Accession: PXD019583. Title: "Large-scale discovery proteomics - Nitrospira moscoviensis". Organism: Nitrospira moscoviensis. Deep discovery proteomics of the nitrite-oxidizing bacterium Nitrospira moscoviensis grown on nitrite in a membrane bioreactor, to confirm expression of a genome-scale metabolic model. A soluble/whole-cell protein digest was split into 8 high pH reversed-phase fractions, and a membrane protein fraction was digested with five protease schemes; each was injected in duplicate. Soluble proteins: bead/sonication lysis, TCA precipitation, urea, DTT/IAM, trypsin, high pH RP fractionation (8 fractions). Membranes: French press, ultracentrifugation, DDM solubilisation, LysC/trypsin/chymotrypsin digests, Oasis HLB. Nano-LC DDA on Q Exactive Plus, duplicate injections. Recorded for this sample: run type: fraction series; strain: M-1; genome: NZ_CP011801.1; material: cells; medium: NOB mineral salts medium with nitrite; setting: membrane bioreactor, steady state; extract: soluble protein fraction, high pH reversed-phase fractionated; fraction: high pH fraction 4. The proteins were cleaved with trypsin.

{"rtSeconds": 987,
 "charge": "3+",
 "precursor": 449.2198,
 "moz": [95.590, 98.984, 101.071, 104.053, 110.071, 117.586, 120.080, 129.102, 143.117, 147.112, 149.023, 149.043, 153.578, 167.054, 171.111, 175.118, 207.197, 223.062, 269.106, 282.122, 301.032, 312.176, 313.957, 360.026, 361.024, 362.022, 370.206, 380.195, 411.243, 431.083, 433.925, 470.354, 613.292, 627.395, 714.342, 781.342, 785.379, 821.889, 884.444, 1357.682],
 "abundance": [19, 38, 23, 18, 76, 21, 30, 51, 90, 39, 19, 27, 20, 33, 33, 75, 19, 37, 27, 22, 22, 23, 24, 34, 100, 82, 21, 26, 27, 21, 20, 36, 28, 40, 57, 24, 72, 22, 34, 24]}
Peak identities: 175.118 -> y1 +R, 312.176 -> y2 +H, 411.243 -> y3 +V, 613.292 -> y5 +SD, 714.342 -> y6 +T, 785.379 -> y7 +A, 884.444 -> y8 +V, 171.111 -> b2 +VA, 143.117 -> a2, 104.053 -> immonium M, 110.071 -> immonium H
Peptide: VAGSM[+15.9949]VATSDVHR
Confidence: 99%
Share of listed intensity explained: 37%
Bond coverage: 8 of 12
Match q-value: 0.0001
Species: Nitrospira moscoviensis
Precursor neutral mass: 1344.638 Da
Order not fixed by the main ion series: V1-A2, G3-M5, S9-D10